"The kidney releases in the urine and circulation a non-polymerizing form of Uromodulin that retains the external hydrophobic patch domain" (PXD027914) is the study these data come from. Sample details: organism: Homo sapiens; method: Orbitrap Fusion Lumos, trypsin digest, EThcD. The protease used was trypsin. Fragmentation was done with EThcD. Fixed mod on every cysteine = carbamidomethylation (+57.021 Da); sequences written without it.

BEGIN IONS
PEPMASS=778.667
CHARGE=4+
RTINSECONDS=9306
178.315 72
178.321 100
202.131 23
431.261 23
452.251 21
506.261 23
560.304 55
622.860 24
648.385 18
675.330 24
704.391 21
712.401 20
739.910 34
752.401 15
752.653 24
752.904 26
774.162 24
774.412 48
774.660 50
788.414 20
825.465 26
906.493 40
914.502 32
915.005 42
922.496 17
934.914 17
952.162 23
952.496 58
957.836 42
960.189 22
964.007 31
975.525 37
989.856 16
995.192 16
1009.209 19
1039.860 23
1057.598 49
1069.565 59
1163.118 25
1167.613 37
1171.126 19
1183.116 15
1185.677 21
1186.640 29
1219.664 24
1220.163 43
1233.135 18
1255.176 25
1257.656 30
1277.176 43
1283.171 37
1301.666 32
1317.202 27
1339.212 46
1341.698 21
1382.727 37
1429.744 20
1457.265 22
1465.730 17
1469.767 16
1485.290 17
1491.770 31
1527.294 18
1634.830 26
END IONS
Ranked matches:
1) AGLTAEDLRIEDYAVAYLREPTVLSFAK (confidence 99%)
Mods: none; Calculated mass: 3110.6288 Da; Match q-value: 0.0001; Precursor neutral mass: 3110.639 Da; Residues whose order the peaks leave open: A1-G2, T4-A5, R9-I10, Y13-V15, L18-R19, E20-T22, V23-L24
Peak assignments: c19++ 1069.565 | z25+++ iso1 952.496 | c6+ 560.304 | prec-NH3++++ iso1 774.660 | c10+ 1057.598 | prec-NH3++++ 774.412 | c24++ 1339.212 | z22++ 1277.176 | z21++ iso1 1220.163 | y16++ iso1 915.005 | z16++ 906.493 | c25++ 1382.727 | z9+ 975.525 | z13++ 739.910 | y16++ 914.502 | c12+ 1301.666 | c27++ 1491.770 | z17++ 964.007 | c11+ 1186.640 | c15+ 1634.830 | z20++ 1163.118 | z21++ 1219.664 | z11++ 622.860 | prec-H2O++++ 774.162 | c7+ 675.330 | z2+ 202.131 | z25+++ 952.162 | c5+ 431.261 | z23++ 1341.698 | z12++ 704.391 | y4+ 452.251 | c8+ 788.414 | y12++ 712.401 | y20++ 1171.126 | z6+ 648.385 | c22++ 1233.135 | z26+++ 989.856 | y26+++ 995.192